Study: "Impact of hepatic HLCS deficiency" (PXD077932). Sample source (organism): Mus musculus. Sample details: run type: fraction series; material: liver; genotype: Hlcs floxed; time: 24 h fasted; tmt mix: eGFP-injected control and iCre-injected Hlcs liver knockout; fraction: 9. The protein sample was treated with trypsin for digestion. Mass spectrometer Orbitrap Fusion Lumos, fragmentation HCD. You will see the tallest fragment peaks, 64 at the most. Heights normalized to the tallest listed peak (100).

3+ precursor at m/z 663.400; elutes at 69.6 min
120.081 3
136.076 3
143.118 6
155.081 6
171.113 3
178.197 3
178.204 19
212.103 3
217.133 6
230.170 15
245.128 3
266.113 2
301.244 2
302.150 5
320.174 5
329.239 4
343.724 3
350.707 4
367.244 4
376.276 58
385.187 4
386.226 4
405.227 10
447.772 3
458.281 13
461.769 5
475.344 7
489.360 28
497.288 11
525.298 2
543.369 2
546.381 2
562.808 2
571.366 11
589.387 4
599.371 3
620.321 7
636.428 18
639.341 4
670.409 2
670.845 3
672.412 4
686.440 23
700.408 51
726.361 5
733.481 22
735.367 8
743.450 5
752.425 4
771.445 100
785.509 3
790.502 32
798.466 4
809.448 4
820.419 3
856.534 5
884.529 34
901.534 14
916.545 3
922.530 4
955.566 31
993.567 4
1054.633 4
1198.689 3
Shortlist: no reliable match
Precursor neutral mass: 1987.178 Da